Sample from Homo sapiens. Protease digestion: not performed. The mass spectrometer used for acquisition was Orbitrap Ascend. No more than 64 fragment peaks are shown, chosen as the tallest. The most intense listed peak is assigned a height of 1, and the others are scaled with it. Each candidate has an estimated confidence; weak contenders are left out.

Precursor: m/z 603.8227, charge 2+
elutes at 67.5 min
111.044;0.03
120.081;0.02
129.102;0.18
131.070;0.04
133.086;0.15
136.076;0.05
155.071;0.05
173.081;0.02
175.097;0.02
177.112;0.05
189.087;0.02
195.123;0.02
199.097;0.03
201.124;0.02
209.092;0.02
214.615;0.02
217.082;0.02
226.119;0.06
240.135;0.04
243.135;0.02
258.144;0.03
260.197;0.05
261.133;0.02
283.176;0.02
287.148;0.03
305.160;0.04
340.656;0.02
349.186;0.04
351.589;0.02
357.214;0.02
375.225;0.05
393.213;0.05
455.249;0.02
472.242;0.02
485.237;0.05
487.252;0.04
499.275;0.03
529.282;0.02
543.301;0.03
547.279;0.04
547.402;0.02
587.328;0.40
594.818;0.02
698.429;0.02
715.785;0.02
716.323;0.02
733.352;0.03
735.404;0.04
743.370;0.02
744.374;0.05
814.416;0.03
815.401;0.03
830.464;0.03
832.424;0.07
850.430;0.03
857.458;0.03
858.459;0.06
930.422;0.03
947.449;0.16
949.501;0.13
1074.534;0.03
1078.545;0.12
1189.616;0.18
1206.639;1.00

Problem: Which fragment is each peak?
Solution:
  120.08 immonium F
  240.14 b2-H2O
  258.14 b2
  260.20 y2
  357.21 b3
  375.23 y3
  472.24 b4
  594.82 precursor-H2O^2+
  716.32 b6-NH3
  733.35 b6
  735.40 y6
  814.42 b7-H2O
  815.40 b7-NH3
  832.42 b7
  850.43 y7
  930.42 b8-NH3
  947.45 b8
  949.50 y8
  1078.55 y9
  1206.64 precursor

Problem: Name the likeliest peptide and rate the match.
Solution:
- KEVDNFVDKL: secure